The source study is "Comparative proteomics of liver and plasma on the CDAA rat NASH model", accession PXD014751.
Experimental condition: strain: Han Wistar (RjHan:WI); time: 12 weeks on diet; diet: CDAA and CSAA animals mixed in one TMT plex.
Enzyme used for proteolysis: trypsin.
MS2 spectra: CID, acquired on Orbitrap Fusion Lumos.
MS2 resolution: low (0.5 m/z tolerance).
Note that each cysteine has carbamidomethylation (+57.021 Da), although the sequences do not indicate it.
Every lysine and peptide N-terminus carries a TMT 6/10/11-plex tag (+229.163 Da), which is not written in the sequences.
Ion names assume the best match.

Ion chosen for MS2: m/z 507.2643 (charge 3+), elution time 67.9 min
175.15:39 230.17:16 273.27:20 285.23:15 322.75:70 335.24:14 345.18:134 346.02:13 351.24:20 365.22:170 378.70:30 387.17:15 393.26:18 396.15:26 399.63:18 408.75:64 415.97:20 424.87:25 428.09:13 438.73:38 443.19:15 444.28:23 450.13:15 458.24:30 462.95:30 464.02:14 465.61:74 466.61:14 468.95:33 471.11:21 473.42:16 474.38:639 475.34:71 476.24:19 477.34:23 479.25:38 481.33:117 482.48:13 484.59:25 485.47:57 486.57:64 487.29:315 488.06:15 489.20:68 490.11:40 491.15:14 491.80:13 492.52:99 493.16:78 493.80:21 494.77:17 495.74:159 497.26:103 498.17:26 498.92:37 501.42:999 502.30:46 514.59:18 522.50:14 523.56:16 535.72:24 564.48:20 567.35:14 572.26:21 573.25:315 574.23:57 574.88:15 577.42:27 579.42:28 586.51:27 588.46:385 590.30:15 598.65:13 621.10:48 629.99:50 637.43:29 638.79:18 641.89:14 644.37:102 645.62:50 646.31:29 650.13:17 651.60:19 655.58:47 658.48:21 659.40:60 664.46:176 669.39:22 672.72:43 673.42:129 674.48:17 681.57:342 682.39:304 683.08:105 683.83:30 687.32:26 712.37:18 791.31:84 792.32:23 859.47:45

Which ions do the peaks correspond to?
y_6 644.37; y_6++ 322.75; y_7 791.31; y_8++ 474.38; y_10++ 588.46; b_1 345.18; b_2 458.24; b_3 573.25; b_4++ 365.22; b_10++ 673.42; b_10-H2O++ 664.46; precursor-H2O+++ 501.42; b_3 isotope 574.23; y_7 isotope 792.32

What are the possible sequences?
{"DLDRFHGTSSR": 0.99}

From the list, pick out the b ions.
b1, b2, b3, b4 and b10.

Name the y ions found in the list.
y6, y7, y8 and y10.

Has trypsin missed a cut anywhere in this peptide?
The missed-cleavage count is 1, with no cut after R4.